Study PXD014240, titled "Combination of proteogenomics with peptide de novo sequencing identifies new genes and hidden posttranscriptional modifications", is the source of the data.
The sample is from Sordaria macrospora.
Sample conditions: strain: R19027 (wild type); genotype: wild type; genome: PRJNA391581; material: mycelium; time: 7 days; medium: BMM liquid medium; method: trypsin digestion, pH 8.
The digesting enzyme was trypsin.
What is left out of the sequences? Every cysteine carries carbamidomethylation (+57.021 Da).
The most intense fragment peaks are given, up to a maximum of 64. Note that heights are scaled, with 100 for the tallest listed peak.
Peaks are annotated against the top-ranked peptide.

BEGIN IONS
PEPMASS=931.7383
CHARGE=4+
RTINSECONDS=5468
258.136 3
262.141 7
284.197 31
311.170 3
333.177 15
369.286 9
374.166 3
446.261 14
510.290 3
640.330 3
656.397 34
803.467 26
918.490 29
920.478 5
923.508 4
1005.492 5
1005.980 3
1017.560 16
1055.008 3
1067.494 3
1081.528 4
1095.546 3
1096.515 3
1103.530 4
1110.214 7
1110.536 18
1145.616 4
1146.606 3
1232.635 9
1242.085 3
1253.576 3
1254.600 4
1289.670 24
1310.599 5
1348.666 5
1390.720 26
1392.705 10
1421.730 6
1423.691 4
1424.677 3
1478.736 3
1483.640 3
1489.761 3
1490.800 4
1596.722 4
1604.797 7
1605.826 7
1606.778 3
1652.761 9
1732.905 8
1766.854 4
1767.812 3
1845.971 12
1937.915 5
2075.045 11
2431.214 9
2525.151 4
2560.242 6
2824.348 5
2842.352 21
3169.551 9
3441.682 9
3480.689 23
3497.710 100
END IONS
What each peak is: 262.141 (y2), 333.177 (y3), 446.261 (y4), 656.397 (y6), 803.467 (y7), 918.490 (y8), 1017.560 (y9), 1145.616 (y10), 1232.635 (y11), 1289.670 (y12), 1390.720 (y13), 1489.761 (y14), 1604.797 (y15), 1732.905 (y16), 1845.971 (y17), 923.508 (y17^2), 2075.045 (y19), 2431.214 (y22), 2560.242 (y23), 1392.705 (y25^2), 3169.551 (y29), 3497.710 (y33), 284.197 (b3), 2824.348 (y26-NH3), 3480.689 (y33-NH3), 1146.606 (b12-H2O), 374.166 (internal-SANT), 510.290 (internal-PIIAD)
Peptide matches:
1. LIGLSANTLGSHEGWINDIKDVTGSQVDFPIIADK - 99%
Theoretical neutral mass: 3722.9156 Da | Precursor error: +2.3 ppm | Matched intensity: 71% | Bonds covered: 22 of 34 | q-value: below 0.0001 | Species: Sordaria macrospora | Neutral mass: 3722.924 Da